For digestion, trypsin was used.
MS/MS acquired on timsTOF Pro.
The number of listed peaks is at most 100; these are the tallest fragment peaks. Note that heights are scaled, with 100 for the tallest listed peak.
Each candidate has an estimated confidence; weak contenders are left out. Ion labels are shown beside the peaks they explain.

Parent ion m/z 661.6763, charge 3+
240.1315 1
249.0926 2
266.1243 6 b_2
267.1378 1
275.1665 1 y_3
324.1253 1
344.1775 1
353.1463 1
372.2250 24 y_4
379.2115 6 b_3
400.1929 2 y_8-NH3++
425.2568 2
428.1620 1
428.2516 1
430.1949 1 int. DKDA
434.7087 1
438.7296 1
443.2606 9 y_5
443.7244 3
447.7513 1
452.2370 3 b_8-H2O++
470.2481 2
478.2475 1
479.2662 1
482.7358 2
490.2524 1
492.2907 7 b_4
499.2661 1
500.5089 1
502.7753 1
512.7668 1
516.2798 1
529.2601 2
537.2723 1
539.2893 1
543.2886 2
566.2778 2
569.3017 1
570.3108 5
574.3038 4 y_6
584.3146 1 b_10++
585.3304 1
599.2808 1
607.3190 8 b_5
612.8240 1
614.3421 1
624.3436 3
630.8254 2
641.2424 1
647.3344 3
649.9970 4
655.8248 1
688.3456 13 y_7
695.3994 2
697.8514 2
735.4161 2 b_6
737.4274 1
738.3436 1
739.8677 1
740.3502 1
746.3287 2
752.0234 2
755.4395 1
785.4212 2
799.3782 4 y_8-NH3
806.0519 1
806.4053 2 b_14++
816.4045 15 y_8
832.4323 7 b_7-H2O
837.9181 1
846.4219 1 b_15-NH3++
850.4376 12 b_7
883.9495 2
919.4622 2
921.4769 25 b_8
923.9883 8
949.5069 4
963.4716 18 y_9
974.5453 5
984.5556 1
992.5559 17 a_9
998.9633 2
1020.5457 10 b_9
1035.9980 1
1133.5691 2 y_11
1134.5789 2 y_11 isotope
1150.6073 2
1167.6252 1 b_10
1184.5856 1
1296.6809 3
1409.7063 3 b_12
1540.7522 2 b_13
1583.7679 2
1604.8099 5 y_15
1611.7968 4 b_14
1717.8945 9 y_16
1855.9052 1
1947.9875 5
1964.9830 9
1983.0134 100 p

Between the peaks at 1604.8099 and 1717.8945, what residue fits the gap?
Delta = 113.0846; match: leucine or isoleucine (L/I) (residue mass 113.0841).

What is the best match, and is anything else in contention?
HQILDKDAVFQNMAPGAK
P(correct): 0.99